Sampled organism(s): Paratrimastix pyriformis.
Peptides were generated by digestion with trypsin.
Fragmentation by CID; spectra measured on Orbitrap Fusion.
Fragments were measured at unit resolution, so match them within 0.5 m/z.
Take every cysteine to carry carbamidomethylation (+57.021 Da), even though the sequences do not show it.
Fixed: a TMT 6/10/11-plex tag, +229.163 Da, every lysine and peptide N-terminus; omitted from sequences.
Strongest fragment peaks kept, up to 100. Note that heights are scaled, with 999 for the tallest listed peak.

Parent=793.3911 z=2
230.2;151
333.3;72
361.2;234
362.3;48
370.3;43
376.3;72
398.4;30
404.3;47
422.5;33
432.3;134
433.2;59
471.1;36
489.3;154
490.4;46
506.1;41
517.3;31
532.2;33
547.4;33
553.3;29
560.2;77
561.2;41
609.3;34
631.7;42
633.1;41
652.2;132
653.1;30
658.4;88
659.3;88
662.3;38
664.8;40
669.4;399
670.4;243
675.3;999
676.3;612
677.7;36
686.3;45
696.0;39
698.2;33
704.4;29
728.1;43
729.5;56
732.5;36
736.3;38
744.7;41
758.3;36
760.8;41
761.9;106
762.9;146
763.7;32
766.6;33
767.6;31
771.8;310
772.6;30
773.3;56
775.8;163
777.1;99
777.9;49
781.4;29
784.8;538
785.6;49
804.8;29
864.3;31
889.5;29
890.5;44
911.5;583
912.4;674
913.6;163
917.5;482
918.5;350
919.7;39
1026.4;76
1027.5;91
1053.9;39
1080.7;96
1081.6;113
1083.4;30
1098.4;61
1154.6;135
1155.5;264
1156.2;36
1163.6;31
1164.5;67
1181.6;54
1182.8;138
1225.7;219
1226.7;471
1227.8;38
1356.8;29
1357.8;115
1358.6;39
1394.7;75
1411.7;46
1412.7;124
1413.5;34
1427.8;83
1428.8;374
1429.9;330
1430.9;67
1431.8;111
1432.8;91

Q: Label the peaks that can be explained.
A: b5 at 675.3, y7 at 911.5, parent-H2O++ at 784.8, b7 at 917.5, y5 at 669.4, b7 M+1 at 918.5, b1 at 361.2, y11 at 1225.7, b3 at 489.3, y10 at 1154.6, b2 at 432.3, y5-NH3 at 652.2, b4 at 560.2, a1 at 333.3, b9 at 1181.6, b1 M+1 at 362.3, a2 at 404.3, b3 M+1 at 490.4, b11 at 1411.7, y4 at 506.1, b9-H2O at 1163.6, y5-NH3 M+1 at 653.1, a7 at 889.5, y6-NH3 at 781.4

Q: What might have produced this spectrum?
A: MAGADLEYTTER (secure, 99%)

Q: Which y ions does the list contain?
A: y4, y5, y7, y10 and y11.